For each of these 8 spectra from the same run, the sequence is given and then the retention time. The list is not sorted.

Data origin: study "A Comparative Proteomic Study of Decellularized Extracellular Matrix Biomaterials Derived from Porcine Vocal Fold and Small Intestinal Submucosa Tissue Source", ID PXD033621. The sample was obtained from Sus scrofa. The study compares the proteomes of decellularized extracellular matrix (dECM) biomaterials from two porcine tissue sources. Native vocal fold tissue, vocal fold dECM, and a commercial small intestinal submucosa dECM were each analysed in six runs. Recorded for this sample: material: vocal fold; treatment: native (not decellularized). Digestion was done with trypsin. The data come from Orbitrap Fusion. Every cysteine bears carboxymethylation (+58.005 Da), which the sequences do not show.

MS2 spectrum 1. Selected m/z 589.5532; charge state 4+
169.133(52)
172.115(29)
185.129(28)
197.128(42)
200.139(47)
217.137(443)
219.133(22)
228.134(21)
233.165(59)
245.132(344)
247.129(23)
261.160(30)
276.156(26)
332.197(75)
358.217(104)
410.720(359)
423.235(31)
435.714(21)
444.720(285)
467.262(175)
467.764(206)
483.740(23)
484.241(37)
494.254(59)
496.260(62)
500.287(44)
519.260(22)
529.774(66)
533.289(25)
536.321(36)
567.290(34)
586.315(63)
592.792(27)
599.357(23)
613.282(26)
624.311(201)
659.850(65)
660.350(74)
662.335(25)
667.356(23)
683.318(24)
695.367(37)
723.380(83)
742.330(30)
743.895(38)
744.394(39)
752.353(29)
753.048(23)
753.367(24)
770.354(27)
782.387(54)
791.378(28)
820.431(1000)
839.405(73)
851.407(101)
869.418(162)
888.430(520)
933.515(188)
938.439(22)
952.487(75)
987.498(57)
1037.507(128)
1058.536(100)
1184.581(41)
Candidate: VSVHLMDSPAFLAVPEEKEEK
Conf.: 0.99
Annotation:
276.156 → y2
332.197 → AFL internal
423.235 → b4
435.714 → y7-H2O^2+
444.720 → y7^2+
483.740 → b9^2+
484.241 → PEEK internal
494.254 → y8^2+
496.260 → y13^3+
500.287 → PAFLA internal
519.260 → b10^2+
529.774 → y9^2+
533.289 → y4
536.321 → b5
586.315 → y10^2+
592.792 → b11^2+
599.357 → PAFLAV internal
613.282 → PEEKE internal
659.850 → y11^2+
660.350 → y11^2+ iso1
662.335 → y5
667.356 → b6
695.367 → y12^2+
742.330 → PEEKEE internal
743.895 → y13^2+
744.394 → y13^2+ iso1
782.387 → b7
791.378 → y6
851.407 → b8-H2O
869.418 → b8
888.430 → y7
987.498 → y8
1037.507 → b10
1058.536 → y9
1184.581 → b11
Retention time: 77.0 min

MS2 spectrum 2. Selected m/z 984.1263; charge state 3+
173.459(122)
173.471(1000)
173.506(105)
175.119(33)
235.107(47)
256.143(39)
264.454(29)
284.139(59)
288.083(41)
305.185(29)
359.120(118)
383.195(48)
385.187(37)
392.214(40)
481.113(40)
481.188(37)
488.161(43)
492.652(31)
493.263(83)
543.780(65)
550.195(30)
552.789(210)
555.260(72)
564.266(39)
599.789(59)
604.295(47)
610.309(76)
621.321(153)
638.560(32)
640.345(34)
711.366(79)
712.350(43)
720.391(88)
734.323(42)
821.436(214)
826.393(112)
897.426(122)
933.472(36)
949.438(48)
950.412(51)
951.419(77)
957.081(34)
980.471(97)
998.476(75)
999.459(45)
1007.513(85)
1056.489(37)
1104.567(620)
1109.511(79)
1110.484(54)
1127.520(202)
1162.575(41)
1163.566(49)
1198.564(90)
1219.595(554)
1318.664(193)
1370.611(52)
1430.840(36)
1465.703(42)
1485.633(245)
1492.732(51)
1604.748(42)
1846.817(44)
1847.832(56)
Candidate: APGIDSGLDATEAGDDFVDPWTVQTSSAK
Conf.: 0.98
Annotation:
256.143 → PW-CO internal
284.139 → PW internal
288.083 → GDD internal
305.185 → y3
359.120 → AGDD internal
383.195 → PGID internal
385.187 → PWT internal
392.214 → y4
493.263 → y5
543.780 → y10-H2O^2+
552.789 → y10^2+
604.295 → y6-NH3
610.309 → y11^2+
621.321 → y6
711.366 → b8
720.391 → y7
821.436 → y8
826.393 → b9
897.426 → b10
980.471 → b11-H2O
998.476 → b11
1007.513 → y9
1104.567 → y10
1109.511 → b12-H2O
1127.520 → b12
1198.564 → b13
1219.595 → y11
1318.664 → y12
1370.611 → b15
1485.633 → b16
1846.817 → b19
1847.832 → b19 iso1
Retention time: 107.7 min

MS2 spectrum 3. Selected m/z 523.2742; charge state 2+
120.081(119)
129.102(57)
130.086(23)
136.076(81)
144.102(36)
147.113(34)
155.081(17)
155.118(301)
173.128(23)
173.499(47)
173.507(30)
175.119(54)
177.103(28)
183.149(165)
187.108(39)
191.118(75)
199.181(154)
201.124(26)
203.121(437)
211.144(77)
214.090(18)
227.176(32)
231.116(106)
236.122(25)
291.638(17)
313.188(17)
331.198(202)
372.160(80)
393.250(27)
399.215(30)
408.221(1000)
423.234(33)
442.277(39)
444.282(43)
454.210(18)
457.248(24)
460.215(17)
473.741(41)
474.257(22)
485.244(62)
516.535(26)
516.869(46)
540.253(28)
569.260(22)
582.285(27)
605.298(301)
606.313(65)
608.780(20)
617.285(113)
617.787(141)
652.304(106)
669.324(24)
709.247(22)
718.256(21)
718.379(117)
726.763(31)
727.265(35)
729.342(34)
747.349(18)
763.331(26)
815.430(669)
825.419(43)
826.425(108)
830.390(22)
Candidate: VMPICLPSK
Conf.: 0.99
Annotation:
129.102 → y1-H2O
130.086 → y1-NH3
147.113 → y1
183.149 → PI-CO internal
203.121 → a2
211.144 → PI internal
231.116 → b2
313.188 → y3-H2O
331.198 → y3
372.160 → PIC internal
399.215 → y7-H2O^2+
408.221 → y7^2+
444.282 → y4
473.741 → y8^2+
485.244 → PICL internal
605.298 → y5
669.324 → PICLPS internal
718.379 → y6
815.430 → y7
Retention time: 63.9 min

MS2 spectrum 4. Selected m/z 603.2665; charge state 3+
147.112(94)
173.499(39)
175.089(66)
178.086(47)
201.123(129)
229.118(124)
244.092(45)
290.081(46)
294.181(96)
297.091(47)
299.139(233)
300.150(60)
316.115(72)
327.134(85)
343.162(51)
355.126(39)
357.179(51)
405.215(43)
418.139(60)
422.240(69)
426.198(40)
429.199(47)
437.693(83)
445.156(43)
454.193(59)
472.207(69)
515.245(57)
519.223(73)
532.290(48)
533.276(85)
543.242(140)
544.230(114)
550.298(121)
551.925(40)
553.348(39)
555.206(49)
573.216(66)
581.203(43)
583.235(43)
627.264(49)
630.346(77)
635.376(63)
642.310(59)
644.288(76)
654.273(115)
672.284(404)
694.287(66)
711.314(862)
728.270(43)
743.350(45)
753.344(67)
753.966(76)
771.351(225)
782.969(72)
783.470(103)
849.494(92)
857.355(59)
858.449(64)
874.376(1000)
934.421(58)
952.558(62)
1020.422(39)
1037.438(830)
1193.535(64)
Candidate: VEAEDAGVYYCQQFK
Conf.: 0.99
Annotation:
147.112 → y1
201.123 → a2
229.118 → b2
244.092 → DAG internal
290.081 → CQ internal
294.181 → y2
299.139 → YY-CO internal
316.115 → AED internal
327.134 → YY internal
343.162 → DAGV internal
405.215 → y3-NH3
418.139 → CQQ internal
422.240 → y3
429.199 → b4
437.693 → y6^2+
445.156 → EAED internal
519.223 → y7^2+
532.290 → y4-H2O
533.276 → y4-NH3
544.230 → b5
550.298 → y4
581.203 → YCQQ internal
644.288 → a7
654.273 → b7-H2O
672.284 → b7
694.287 → y5-NH3
711.314 → y5
753.344 → b8-H2O
771.351 → b8
857.355 → y6-NH3
874.376 → y6
934.421 → b9
1020.422 → y7-NH3
1037.438 → y7
1193.535 → y9
Retention time: 66.3 min

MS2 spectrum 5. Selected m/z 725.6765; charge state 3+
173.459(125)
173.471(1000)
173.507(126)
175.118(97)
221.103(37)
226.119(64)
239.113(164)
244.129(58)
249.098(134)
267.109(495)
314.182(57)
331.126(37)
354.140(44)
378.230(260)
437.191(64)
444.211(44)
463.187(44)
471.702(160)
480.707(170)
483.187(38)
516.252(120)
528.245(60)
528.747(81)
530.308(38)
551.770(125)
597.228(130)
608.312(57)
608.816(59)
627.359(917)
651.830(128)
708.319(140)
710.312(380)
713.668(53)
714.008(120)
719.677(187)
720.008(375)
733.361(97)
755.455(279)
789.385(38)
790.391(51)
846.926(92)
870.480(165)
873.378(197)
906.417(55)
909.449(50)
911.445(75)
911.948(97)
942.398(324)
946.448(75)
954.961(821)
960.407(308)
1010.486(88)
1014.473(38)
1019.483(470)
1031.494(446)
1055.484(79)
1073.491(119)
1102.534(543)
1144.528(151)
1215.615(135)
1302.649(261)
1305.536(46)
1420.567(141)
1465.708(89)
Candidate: HESENLYSIACDKPQQVR
Conf.: 0.99
Annotation:
175.118 → y1
226.119 → PQ internal
239.113 → a2
244.129 → DK internal
249.098 → b2-H2O
267.109 → b2
314.182 → y5^2+
331.126 → SEN internal
354.140 → b3
378.230 → y6^2+
437.191 → b7^2+
444.211 → SENL internal
471.702 → b8-H2O^2+
480.707 → b8^2+
483.187 → b4
516.252 → y8^2+
528.245 → b9-H2O^2+
530.308 → y4
551.770 → y9^2+
597.228 → b5
608.312 → y10^2+
608.816 → y10^2+ iso1
627.359 → y5
651.830 → y11^2+
710.312 → b6
719.677 → precursor-H2O^3+
720.008 → precursor-NH3^3+
733.361 → y12^2+
755.455 → y6
846.926 → y14^2+
870.480 → y7
873.378 → b7
911.445 → y15^2+
911.948 → y15^2+ iso1
942.398 → b8-H2O
946.448 → y16-NH3^2+
954.961 → y16^2+
960.407 → b8
1010.486 → y17-H2O^2+
1014.473 → y8-NH3
1019.483 → y17^2+
1031.494 → y8
1055.484 → b9-H2O
1073.491 → b9
1102.534 → y9
1144.528 → b10
1215.615 → y10
1302.649 → y11
1305.536 → b11
1420.567 → b12
1465.708 → y12
Retention time: 41.1 min

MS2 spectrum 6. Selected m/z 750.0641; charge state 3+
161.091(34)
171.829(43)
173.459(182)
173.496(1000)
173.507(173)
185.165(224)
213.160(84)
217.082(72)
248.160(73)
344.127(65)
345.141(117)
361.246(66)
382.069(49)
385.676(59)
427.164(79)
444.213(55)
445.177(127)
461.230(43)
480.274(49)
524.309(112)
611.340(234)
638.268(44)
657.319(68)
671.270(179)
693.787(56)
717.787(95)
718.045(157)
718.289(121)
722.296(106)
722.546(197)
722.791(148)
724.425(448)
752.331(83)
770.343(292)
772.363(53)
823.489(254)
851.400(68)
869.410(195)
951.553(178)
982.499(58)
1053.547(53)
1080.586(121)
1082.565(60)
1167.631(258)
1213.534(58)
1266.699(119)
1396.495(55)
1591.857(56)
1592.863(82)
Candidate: LVPDMTPEVVSEQVISYLTK
Conf.: 0.99
Annotation:
185.165 → a2
213.160 → b2
248.160 → y2
344.127 → PDM internal
345.141 → SEQ internal
361.246 → y3
444.213 → VSEQ internal
445.177 → PDMT internal
524.309 → y4
611.340 → y5
657.319 → b6
671.270 → PDMTPE internal
724.425 → y6
823.489 → y7
951.553 → y8
982.499 → b9
1080.586 → y9
1167.631 → y10
1266.699 → y11
1591.857 → y14
1592.863 → y14 iso1
Retention time: 145.3 min

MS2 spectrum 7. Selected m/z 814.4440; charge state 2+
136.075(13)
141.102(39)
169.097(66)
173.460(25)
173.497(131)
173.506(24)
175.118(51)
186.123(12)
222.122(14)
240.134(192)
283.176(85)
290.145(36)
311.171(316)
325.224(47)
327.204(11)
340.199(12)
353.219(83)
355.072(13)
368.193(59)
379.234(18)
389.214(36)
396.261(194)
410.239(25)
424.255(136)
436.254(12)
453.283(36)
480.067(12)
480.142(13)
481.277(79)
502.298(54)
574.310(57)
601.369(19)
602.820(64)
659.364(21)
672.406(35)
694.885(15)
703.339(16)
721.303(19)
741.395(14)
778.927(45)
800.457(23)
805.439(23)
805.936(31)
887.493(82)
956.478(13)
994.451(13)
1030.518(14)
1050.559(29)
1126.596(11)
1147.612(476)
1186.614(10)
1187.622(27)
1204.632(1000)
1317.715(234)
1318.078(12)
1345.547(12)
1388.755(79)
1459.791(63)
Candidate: APAAIGPYSQAVLVDR
Conf.: 0.99
Annotation:
136.075 → imm Y
141.102 → a2
169.097 → b2
175.118 → y1
222.122 → b3-H2O
240.134 → b3
283.176 → a4
290.145 → y2
311.171 → b4
353.219 → PAAI internal
389.214 → y3
396.261 → a5
410.239 → PAAIG internal
424.255 → b5
453.283 → a6
481.277 → b6
502.298 → y4
574.310 → y10^2+
601.369 → y5
602.820 → y11^2+
659.364 → y12^2+
672.406 → y6
694.885 → y13^2+
741.395 → b8
778.927 → y15^2+
800.457 → y7
805.439 → precursor-H2O^2+
805.936 → precursor-NH3^2+
887.493 → y8
956.478 → b10
1050.559 → y9
1126.596 → b12
1147.612 → y10
1186.614 → y11-H2O
1204.632 → y11
1317.715 → y12
1388.755 → y13
1459.791 → y14
Retention time: 70.5 min

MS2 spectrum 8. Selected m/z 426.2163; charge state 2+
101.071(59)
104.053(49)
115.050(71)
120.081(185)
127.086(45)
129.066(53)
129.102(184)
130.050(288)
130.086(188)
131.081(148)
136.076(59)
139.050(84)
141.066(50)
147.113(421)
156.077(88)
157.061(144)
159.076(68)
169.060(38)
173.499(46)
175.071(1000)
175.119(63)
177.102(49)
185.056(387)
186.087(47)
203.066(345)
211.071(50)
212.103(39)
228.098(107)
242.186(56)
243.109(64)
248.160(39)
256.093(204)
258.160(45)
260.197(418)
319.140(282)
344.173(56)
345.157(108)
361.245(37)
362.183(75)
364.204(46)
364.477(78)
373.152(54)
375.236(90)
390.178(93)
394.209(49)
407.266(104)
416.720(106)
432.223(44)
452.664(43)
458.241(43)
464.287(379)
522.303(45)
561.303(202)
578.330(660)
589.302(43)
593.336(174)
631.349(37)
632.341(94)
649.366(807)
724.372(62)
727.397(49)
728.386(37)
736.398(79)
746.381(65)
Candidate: DSANGFLK
Conf.: 0.99
Annotation:
120.081 → imm F
129.102 → y1-H2O
130.086 → y1-NH3
131.081 → SA-CO internal
141.066 → SA-H2O internal
147.113 → y1
159.076 → SA internal
175.071 → a2
185.056 → b2-H2O
186.087 → AN internal
203.066 → b2
242.186 → y2-H2O
243.109 → ANG internal
256.093 → b3-H2O
260.197 → y2
319.140 → NGF internal
390.178 → ANGF internal
407.266 → y3
432.223 → NGFL internal
464.287 → y4
561.303 → y5-NH3
578.330 → y5
632.341 → y6-NH3
649.366 → y6
736.398 → y7
Retention time: 34.0 min